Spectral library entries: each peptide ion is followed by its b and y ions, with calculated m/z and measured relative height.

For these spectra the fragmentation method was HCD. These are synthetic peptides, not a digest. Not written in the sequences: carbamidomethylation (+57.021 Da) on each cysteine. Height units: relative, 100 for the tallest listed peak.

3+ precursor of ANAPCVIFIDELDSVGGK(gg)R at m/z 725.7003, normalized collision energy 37
```text
175.119=19 = y(1)
186.087=68 = b(2)
257.124=16 = b(3)
266.154=12 = y(4)²⁺
354.177=4 = b(4)
417.257=3 = y(2)
474.278=16 = y(3)
531.300=100 = y(4)
613.276=6 = b(6)
630.368=25 = y(5)
717.400=77 = y(6)
725.370=11 = y(12)²⁺
726.360=12 = b(7)
832.427=67 = y(7)
873.429=6 = b(8)
945.511=25 = y(8)
1074.554=16 = y(9)
1189.581=37 = y(10)
1302.665=20 = y(11)
1449.733=22 = y(12)
1562.817=9 = y(13)
1661.886=5 = y(14)
```

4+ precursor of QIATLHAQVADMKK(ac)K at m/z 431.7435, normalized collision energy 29
```text
147.113=7 = y(1)
223.160=3 = y(3)²⁺
242.150=3 = b(2)
288.681=100 = y(4)²⁺
317.218=28 = y(2)
346.194=7 = y(5)²⁺
381.713=7 = y(6)²⁺
399.885=25 = y(10)³⁺
431.247=13 = y(7)²⁺
437.580=15 = y(11)³⁺
445.313=29 = y(3)
471.262=17 = y(12)³⁺
494.941=33 = y(13)³⁺
495.276=27 = y(8)²⁺
526.620=2 = b(14)³⁺
530.795=21 = y(9)²⁺
576.354=14 = y(4)
599.324=33 = y(10)²⁺
655.866=10 = y(11)²⁺
691.381=24 = y(5)
706.390=7 = y(12)²⁺
741.909=4 = y(13)²⁺
762.418=20 = y(6)
861.486=8 = y(7)
989.545=3 = y(8)
1060.582=4 = y(9)
```

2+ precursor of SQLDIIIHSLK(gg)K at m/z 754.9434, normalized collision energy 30
```text
147.113=31 = y(1)
216.098=100 = b(2)
329.182=17 = b(3)
389.251=18 = y(2)
444.209=47 = b(4)
502.335=10 = y(3)
533.343=9 = y(8)²⁺
557.293=32 = b(5)
589.367=32 = y(4)
590.856=11 = y(9)²⁺
647.398=33 = y(10)²⁺
670.377=15 = b(6)
681.891=8 = b(11)²⁺
711.427=6 = y(11)²⁺
726.426=63 = y(5)
783.461=6 = b(7)
839.510=61 = y(6)
920.520=11 = b(8)
952.594=57 = y(7)
1007.552=6 = b(9)
1065.678=20 = y(8)
1120.636=5 = b(10)
1180.705=42 = y(9)
1293.789=30 = y(10)
1362.774=8 = b(11)
```

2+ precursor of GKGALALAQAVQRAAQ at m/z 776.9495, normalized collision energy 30
```text
147.076=14 = y(1)
186.124=23 = b(2)
218.114=5 = y(2)
243.145=5 = b(3)
314.182=25 = b(4)
427.266=36 = b(5)
445.252=19 = y(4)
498.303=48 = b(6)
573.310=25 = y(5)
611.388=37 = b(7)
632.878=11 = b(13)²⁺
668.396=23 = b(14)²⁺
672.379=26 = y(6)
682.425=24 = b(8)
703.915=47 = b(15)²⁺
743.416=42 = y(7)
748.439=4 = y(15)²⁺
810.483=11 = b(9)
871.474=54 = y(8)
881.520=9 = b(10)
942.512=100 = y(9)
980.589=10 = b(11)
1055.596=71 = y(10)
1108.647=4 = b(12)
1126.633=71 = y(11)
1239.717=29 = y(12)
1264.748=1 = b(13)
1310.754=6 = y(13)
1335.786=1 = b(14)
1367.775=23 = y(14)
1406.823=3 = b(15)
```

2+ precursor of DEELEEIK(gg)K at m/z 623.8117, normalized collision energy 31
```text
147.113=12 = y(1)
245.077=100 = b(2)
374.119=84 = b(3)
389.251=44 = y(2)
437.256=3 = y(6)²⁺
487.203=11 = b(4)
501.777=2 = y(7)²⁺
502.335=26 = y(3)
566.298=2 = y(8)²⁺
616.246=5 = b(5)
631.377=45 = y(4)
745.289=6 = b(6)
760.420=95 = y(5)
873.504=68 = y(6)
1002.547=39 = y(7)
1100.511=2 = b(8)
```

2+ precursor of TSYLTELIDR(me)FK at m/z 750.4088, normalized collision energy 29
```text
147.113=2 = y(1)
189.087=8 = b(2)
294.181=4 = y(2)
352.150=35 = b(3)
464.298=23 = y(3)
465.234=14 = b(4)
518.295=16 = y(8)²⁺
574.837=23 = y(9)²⁺
579.325=23 = y(4)
603.822=7 = b(10)²⁺
656.369=47 = y(10)²⁺
692.409=34 = y(5)
699.885=14 = y(11)²⁺
805.493=39 = y(6)
934.536=43 = y(7)
1035.583=100 = y(8)
1148.667=33 = y(9)
1206.636=10 = b(10)
1311.731=12 = y(10)
1353.705=3 = b(11)
```

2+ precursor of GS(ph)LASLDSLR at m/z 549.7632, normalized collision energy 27
```text
175.119=5 = y(1)
225.027=2 = b(2)
288.203=2 = y(2)
338.111=2 = b(3)
375.235=14 = y(3)
409.148=2 = b(4)
490.262=33 = y(4)
603.346=27 = y(5)
690.378=100 = y(6)
761.415=87 = y(7)
874.499=3 = y(8)
```

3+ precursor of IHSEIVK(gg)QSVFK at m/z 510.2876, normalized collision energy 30
```text
147.113=49 = y(1)
197.128=2 = y(3)²⁺
251.150=64 = b(2)
294.181=58 = y(2)
304.674=2 = y(5)²⁺
338.182=8 = b(3)
393.250=15 = y(3)
425.743=30 = y(6)²⁺
461.261=8 = b(7)²⁺
467.225=66 = b(4)
475.277=22 = y(7)²⁺
480.282=61 = y(4)
525.291=4 = b(8)²⁺
531.819=7 = y(8)²⁺
568.807=3 = b(9)²⁺
580.309=100 = b(5)
596.340=3 = y(9)²⁺
608.340=86 = y(5)
618.341=5 = b(10)²⁺
639.856=8 = y(10)²⁺
679.377=66 = b(6)
708.386=44 = y(11)²⁺
850.478=63 = y(6)
921.515=5 = b(7)
949.547=17 = y(7)
1062.631=3 = y(8)
```

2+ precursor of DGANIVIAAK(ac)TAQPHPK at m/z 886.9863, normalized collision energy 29
```text
147.113=2 = y(1)
173.056=6 = b(2)
244.093=13 = b(3)
244.166=25 = y(2)
358.136=48 = b(4)
381.224=5 = y(3)
471.220=58 = b(5)
478.277=45 = y(4)
545.804=1 = y(10)²⁺
570.288=36 = b(6)
602.346=4 = y(11)²⁺
606.336=8 = y(5)
651.880=7 = y(12)²⁺
677.373=15 = y(6)
683.372=15 = b(7)
708.422=2 = y(13)²⁺
754.409=9 = b(8)
765.444=5 = y(14)²⁺
778.421=34 = y(7)
825.446=9 = b(9)
948.526=34 = y(8)
995.552=5 = b(10)
1019.563=59 = y(9)
1090.600=100 = y(10)
1203.684=88 = y(11)
1295.695=2 = b(13)
1302.753=67 = y(12)
1415.837=5 = y(13)
1529.807=6 = b(15)
```

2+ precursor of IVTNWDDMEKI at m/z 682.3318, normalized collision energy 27
```text
132.102=4 = y(1)
213.160=45 = b(2)
260.197=12 = y(2)
314.207=8 = b(3)
389.239=3 = y(3)
428.250=2 = b(4)
520.280=4 = y(4)
576.255=7 = y(9)²⁺
616.784=4 = b(10)²⁺
635.307=7 = y(5)
750.334=14 = y(6)
936.413=23 = y(7)
1050.456=20 = y(8)
1151.504=100 = y(9)
1250.572=12 = y(10)
```

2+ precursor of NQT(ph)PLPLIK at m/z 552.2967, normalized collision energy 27
```text
147.113=50 = y(1)
243.109=45 = b(2)
260.197=13 = y(2)
340.739=5 = y(6)²⁺
424.123=40 = b(3)
470.334=45 = y(4)
583.418=6 = y(5)
634.260=11 = b(5)
680.471=100 = y(6)
861.485=25 = y(7)
```

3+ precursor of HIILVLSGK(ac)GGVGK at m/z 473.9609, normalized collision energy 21
```text
147.113=2 = y(1)
204.134=9 = y(2)
251.150=5 = b(2)
288.697=4 = b(5)²⁺
294.179=3 = y(6)²⁺
322.690=10 = y(7)²⁺
345.239=11 = b(6)²⁺
360.224=3 = y(4)
364.234=4 = b(3)
366.206=40 = y(8)²⁺
388.755=8 = b(7)²⁺
417.246=32 = y(5)
422.748=23 = y(9)²⁺
477.318=31 = b(4)
502.319=3 = b(9)²⁺
576.387=100 = b(5)
587.351=11 = y(6)
644.373=44 = y(7)
689.471=31 = b(6)
731.405=76 = y(8)
776.503=5 = b(7)
844.489=12 = y(9)
```

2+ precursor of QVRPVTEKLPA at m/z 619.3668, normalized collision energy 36
```text
187.108=100 = y(2)
300.192=7 = y(3)
384.235=13 = b(3)
526.317=38 = b(9)²⁺
580.357=16 = b(5)
681.404=18 = b(6)
810.447=51 = b(7)
938.542=45 = b(8)
1051.626=34 = b(9)
```

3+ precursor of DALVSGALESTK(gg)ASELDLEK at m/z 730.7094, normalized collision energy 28
```text
147.113=7 = y(1)
187.071=46 = b(2)
276.155=7 = y(2)
300.155=94 = b(3)
389.239=9 = y(3)
399.224=18 = b(4)
486.256=5 = b(5)
504.266=10 = y(4)
573.804=5 = y(9)²⁺
614.314=3 = b(7)
617.350=10 = y(5)
624.328=4 = y(10)²⁺
667.844=8 = y(11)²⁺
732.365=8 = y(12)²⁺
746.393=8 = y(6)
788.907=13 = y(13)²⁺
824.425=6 = y(14)²⁺
833.425=24 = y(7)
843.931=3 = b(16)²⁺
852.936=24 = y(15)²⁺
856.441=1 = b(9)
896.452=100 = y(16)²⁺
904.462=29 = y(8)
945.986=50 = y(17)²⁺
1002.528=10 = y(18)²⁺
1146.600=11 = y(9)
1247.648=8 = y(10)
1334.680=20 = y(11)
1463.722=10 = y(12)
1576.806=2 = y(13)
```